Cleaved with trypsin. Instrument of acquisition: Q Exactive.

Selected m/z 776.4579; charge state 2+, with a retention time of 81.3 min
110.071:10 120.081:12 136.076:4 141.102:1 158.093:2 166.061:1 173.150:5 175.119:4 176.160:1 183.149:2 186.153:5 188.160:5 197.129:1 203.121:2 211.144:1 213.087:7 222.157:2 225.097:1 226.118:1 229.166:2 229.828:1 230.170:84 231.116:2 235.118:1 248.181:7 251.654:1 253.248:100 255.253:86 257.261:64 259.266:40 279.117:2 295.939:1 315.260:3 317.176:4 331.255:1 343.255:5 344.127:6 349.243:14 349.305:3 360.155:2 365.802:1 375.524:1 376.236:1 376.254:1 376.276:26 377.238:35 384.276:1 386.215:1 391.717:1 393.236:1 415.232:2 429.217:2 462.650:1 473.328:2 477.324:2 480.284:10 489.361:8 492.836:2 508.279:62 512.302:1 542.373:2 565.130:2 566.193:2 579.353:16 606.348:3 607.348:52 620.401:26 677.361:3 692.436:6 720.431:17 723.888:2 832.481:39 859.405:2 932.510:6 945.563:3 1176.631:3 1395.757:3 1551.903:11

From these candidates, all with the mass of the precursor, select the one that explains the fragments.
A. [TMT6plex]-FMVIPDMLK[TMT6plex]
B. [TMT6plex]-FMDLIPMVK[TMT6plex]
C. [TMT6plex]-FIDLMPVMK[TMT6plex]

A. Matched fragment ions of the b and y series: 11 for A, 4 for B and 3 for C.

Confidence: very strong, 99%
Marked peaks:
230.170	intact tag
508.279	b2
607.348	b3
832.481	y5
377.238	b1
376.276	y1
620.401	y3
720.431	b4
579.353	a3
349.243	a1
120.081	imm(F)
1551.903	precursor
480.284	a2
489.361	y2
692.436	a4
344.127	int. PDM
932.510	b6
945.563	y6
1176.631	b8